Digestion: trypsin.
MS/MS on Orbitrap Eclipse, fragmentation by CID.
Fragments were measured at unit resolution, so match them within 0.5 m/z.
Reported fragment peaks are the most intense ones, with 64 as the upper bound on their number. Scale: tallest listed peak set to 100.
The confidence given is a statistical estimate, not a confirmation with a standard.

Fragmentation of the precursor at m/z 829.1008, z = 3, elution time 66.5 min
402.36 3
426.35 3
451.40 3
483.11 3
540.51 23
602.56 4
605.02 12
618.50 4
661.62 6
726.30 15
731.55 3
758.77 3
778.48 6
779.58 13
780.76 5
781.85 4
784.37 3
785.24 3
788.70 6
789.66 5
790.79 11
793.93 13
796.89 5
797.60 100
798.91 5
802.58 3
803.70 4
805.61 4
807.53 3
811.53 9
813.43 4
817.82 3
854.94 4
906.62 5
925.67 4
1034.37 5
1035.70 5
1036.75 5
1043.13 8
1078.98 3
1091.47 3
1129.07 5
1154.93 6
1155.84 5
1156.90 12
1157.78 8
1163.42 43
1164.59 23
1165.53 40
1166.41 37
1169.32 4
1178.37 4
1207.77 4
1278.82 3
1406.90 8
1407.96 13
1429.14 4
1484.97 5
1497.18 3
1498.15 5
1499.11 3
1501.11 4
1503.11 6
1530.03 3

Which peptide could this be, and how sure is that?
[TMTpro]-NK[TMTpro]IDELEEQC[Carbamidomethyl]SEINR (secure)

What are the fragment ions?
ion	m/z
y3	402.36
b3^2	483.11
b4^2	540.51
b5^2	605.02
y5	618.50
b6^2	661.62
b7^2	726.30
y6	778.48
b8^2	790.79
y7	906.62
y8	1035.70
y11	1406.90

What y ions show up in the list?
y3, y5, y6, y7, y8 and y11.

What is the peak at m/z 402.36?
At m/z 402.36: y3, corresponding to the last 3 residues (INR), charge 1+.

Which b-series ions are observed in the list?
b3, b4, b5, b6, b7 and b8.

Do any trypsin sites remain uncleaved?
1 skipped, after K2.